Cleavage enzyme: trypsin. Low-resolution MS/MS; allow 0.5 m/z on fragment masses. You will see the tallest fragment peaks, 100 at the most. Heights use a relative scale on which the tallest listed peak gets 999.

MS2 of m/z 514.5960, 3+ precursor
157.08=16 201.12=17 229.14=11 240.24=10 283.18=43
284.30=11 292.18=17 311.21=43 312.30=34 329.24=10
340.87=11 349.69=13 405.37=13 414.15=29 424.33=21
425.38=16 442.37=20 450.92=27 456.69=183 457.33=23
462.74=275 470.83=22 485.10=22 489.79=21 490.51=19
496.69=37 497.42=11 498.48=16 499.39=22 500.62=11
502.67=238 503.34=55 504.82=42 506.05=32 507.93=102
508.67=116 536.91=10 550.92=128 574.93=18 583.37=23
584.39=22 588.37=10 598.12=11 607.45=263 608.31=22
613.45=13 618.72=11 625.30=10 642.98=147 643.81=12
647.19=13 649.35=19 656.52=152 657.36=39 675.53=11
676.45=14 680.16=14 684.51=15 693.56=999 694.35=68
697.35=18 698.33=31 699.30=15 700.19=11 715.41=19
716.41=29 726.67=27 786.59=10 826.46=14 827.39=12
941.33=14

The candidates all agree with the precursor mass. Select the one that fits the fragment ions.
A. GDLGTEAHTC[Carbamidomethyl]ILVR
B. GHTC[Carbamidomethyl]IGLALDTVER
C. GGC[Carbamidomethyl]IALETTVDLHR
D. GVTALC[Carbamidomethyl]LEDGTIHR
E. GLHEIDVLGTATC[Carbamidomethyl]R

(D)
Matched b and y ion counts: 4 for A, 3 for B, 4 for C, 18 for D and 3 for E.

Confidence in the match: 99%
Peak identities: 583.37 (y5), 698.33 (y6), 470.83 (y8²⁺), 550.92 (y9²⁺), 607.45 (y10²⁺), 642.98 (y11²⁺), 693.56 (y12²⁺), 462.74 (y12³⁺), 311.21 (b4-H2O), 424.33 (b5-H2O), 699.30 (y6 13C)